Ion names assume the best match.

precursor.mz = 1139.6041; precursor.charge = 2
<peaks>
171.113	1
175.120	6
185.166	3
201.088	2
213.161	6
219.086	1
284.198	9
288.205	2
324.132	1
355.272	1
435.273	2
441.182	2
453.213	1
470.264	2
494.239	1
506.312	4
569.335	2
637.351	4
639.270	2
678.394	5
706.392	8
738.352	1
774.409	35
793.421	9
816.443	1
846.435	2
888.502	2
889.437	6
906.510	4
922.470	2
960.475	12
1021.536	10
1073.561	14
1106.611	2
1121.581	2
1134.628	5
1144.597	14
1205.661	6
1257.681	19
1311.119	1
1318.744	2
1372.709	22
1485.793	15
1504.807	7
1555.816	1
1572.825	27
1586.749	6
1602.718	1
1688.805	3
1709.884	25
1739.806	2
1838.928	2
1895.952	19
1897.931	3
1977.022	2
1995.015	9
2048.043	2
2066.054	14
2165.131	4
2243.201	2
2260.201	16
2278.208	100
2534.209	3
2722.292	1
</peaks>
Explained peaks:
mz,ion
2278.208,precursor
774.409,y6
1572.825,y14
1709.884,y15
1372.709,y12
1257.681,y11
1895.952,y17
1485.793,y13
1144.597,y10
2066.054,y19
1073.561,y9
960.475,y8
1021.536,b10
284.198,b3
793.421,b8
1995.015,y18
706.392,b7
1504.807,b15
889.437,y7
175.120,y1
1205.661,b12
213.161,b2
678.394,a7
1134.628,b11
637.351,y5
506.312,y4
2165.131,y20
906.510,b9
185.166,a2
1318.744,b13
888.502,b9-H2O
2048.043,y19-H2O
922.470,b18++
435.273,y3
1838.928,y16
846.435,y15-H2O++
1977.022,y18-H2O
288.205,y2
569.335,b6
453.213,internal-HSID
171.113,internal-VA
324.132,internal-GEH
Peptide: IVAVGEHSIDLALADHMAFLR (prob. 99%)
Explained intensity: 88%
Cleavages seen: 20 of 20
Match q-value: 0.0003
Organism: Streptomyces rimosus
Neutral mass: 2277.194 Da

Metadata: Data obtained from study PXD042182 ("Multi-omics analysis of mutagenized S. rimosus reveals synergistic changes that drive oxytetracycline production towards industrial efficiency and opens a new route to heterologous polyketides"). The analysed material came from Streptomyces rimosus subsp. rimosus. Recorded for this sample: material: cells. Cleavage enzyme: trypsin. Run on Q Exactive HF. Note that fragments of known charge are reported as if singly charged.